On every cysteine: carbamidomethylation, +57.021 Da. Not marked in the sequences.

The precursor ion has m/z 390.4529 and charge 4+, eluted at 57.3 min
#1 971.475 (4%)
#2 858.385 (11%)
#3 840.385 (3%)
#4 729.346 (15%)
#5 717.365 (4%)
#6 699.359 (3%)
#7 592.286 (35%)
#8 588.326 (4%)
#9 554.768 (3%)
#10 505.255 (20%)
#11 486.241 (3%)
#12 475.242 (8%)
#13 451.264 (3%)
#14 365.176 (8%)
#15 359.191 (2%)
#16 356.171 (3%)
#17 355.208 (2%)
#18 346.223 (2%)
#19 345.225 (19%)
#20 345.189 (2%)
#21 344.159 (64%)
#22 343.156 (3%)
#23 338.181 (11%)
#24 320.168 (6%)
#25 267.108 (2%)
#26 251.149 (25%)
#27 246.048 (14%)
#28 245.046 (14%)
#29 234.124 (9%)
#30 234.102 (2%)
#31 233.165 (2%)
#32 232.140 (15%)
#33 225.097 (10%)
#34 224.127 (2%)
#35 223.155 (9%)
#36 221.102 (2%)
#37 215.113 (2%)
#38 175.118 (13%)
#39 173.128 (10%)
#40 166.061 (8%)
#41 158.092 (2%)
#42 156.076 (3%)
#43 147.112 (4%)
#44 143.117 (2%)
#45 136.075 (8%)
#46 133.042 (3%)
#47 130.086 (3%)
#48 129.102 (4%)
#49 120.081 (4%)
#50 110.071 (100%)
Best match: LHSLHLEHSCLGR (very strong)
Theoretical neutral mass: 1557.7834 Da | Error: -0.6 ppm | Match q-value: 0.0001 | Neutral mass: 1557.782 Da | Residues the ladder does not order: L1-H2
Annotated peaks: 175.12 [y1], 232.14 [y2], 345.23 [y3], 505.26 [y4], 592.29 [y5], 729.35 [y6], 365.18 [y6^2+], 858.39 [y7], 971.48 [y8], 486.24 [y8^2+], 554.77 [y9^2+], 251.15 [b2], 338.18 [b3], 451.26 [b4], 588.33 [b5], 158.09 [y1-NH3], 215.11 [y2-NH3], 356.17 [y6-H2O^2+], 840.39 [y7-H2O], 320.17 [b3-H2O], 223.16 [a2], 225.10 [HS internal], 267.11 [EH internal], 475.24 [HSLH internal], 110.07 [imm H], 133.04 [imm C(cam)]

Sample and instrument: Digestion was done with trypsin. Which instrument? Q Exactive Plus.